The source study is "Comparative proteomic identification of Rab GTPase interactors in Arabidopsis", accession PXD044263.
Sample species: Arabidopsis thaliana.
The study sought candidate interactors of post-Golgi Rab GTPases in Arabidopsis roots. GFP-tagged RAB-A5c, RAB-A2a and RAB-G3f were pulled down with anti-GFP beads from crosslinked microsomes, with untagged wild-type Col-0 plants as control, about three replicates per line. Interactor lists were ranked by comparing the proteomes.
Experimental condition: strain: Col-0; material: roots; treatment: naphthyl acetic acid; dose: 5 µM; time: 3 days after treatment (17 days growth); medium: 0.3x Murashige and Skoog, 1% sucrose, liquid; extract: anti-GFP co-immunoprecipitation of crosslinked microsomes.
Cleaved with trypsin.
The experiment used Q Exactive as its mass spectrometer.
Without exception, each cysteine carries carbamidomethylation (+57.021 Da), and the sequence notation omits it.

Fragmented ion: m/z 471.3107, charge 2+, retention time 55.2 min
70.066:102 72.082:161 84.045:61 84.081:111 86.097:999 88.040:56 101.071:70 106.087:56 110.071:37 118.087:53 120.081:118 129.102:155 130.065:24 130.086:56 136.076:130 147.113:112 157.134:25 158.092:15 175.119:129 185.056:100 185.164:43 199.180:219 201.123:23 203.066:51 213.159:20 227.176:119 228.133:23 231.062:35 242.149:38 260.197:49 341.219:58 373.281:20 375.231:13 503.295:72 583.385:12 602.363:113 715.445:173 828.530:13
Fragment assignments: 72.082 imm V; 84.045 imm Q-NH3; 86.097 imm L/I; 101.071 imm Q; 158.092 y(1)-NH3; 175.119 y(1); 185.164 int. LV-CO; 199.180 a(2); 201.123 int. SL; 213.159 int. LV; 227.176 b(2); 228.133 int. VQ; 341.219 int. LVQ; 375.231 y(3); 503.295 y(4); 602.363 y(5); 715.445 y(6); 828.530 y(7)
Proposed peptide: LLLVQSLR [99%]
Modified residues: none | Calculated mass: 940.6070 Da | Bonds covered: 6 of 7 | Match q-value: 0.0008 | Precursor neutral mass: 940.607 Da